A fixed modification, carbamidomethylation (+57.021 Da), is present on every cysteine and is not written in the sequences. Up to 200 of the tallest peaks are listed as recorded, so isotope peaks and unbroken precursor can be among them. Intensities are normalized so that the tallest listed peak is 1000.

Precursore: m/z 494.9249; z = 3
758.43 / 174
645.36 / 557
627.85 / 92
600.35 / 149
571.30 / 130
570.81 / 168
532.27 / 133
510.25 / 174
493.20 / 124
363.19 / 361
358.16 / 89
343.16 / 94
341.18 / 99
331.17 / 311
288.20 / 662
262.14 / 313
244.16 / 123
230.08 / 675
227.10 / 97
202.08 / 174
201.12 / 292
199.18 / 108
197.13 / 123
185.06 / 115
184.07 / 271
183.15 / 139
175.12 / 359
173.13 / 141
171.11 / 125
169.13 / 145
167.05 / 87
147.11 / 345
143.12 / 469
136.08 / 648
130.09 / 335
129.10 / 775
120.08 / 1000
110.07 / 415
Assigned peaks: y1 +K at 147.11; y2 +D at 262.14; y3 +T at 363.19; y4 +F at 510.25; y9²⁺ at 570.81; b2 +ND at 230.08; b3 +L at 343.16; y1-H2O at 129.10; y1-NH3 at 130.09; a2 at 202.08; Imm-F at 120.08; Imm-Y at 136.08
Ranking: {"NDLTRYPLFTDK": "99%"}
Modifications: none | Elemental formula: C67H103N17O21 | Theoretical neutral mass: 1481.7514 Da | Precursor mass error: +1.0 ppm | Neutral mass: 1481.753 Da

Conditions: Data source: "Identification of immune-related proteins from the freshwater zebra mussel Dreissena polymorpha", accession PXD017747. Derived from Dreissena polymorpha. Protease for the digest: trypsin. The instrument used was Q Exactive HF.